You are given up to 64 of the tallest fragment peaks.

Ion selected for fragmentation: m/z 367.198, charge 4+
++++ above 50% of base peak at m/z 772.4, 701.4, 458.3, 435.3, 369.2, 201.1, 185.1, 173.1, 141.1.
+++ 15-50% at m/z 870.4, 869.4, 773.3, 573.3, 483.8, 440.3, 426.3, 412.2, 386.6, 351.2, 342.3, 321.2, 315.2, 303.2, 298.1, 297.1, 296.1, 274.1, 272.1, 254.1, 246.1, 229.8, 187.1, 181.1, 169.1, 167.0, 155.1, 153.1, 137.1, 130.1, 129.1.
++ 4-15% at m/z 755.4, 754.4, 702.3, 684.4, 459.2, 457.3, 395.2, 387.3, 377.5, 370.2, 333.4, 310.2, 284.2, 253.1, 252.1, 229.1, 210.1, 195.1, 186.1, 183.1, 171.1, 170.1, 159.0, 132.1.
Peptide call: TVAPMPPAQDHK(+8.01)R(+10.01)
Certainty: 99%
PTMs: a heavy SILAC label on K12 and a heavy SILAC label on R13
Elemental formula: C50[13C]12H102N14[15N]6O18S
Monoisotopic mass: 1464.7626 Da
Share of listed intensity explained: 52%
Precursor neutral mass: 1464.763 Da
Ions assigned: y3 458.3, b2 201.1, y1 185.1, y6 772.4, a2 173.1, y7^2+ 435.3, y5 701.4, b4 369.2, y7 869.4, b3 272.1, y4 573.3, b3-H2O 254.1, y6 isotope 773.3, y2 321.2, y8^2+ 483.8, b4-H2O or y5^2+ 351.2, y3^2+ 229.8, y7 isotope 870.4, y3-H2O 440.3, y2-H2O 303.2, y5 isotope 702.3, b2-H2O 183.1, y5-NH3 684.4, b4 isotope 370.2, y3 isotope 459.2

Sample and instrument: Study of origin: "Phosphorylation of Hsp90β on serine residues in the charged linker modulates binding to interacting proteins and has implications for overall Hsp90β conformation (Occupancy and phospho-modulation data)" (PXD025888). The biological source of the sample is Homo sapiens. What were the spectra measured on? Orbitrap Fusion. Expect fragment mass errors of up to 0.5 m/z.